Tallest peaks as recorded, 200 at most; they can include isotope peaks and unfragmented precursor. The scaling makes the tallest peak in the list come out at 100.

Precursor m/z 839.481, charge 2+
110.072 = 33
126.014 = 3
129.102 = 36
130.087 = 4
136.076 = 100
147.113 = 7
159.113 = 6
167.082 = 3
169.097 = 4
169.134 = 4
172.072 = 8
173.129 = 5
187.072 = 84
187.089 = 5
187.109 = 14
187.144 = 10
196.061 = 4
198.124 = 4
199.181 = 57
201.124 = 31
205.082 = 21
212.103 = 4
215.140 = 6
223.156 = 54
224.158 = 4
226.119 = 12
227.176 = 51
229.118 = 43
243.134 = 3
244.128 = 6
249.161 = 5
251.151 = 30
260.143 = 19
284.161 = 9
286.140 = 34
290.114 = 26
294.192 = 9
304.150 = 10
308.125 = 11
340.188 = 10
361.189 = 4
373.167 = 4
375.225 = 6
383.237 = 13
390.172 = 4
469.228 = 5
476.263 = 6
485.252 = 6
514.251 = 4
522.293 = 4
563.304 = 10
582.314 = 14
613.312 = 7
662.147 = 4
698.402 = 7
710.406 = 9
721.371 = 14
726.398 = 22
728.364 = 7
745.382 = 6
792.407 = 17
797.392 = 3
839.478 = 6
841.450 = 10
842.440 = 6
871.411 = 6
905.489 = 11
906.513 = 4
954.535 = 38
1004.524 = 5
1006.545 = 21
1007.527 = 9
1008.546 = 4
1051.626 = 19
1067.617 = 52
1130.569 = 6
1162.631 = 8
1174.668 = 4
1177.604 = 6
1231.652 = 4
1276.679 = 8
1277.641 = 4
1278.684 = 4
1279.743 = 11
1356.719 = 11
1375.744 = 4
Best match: DIGIDLGTANVLIHVK (confidence 90%)
Modifications: none
Backbone bonds with an ion: 7 of 15
Protein match: Cell shape-determining protein Mbl (mbl, P39751)
Measured neutral mass: 1676.947 Da
Residues the ladder does not order: D1-I2, G7-I13, H14-V15
Assigned peaks: 110.072 imm H, 129.102 y(1)-H2O, 130.087 y(1)-NH3, 147.113 y(1), 201.124 a(2), 229.118 b(2), 286.140 b(3), 383.237 y(3), 514.251 b(5), 839.478 parent^2, 1051.626 y(10), 1278.684 b(13)-NH3, 1279.743 y(12)

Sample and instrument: The sample under study is from Bacillus subtilis subsp. subtilis str. 168. The sample: strain: 168. Protease used: trypsin. Mass spectrometer used: Q Exactive.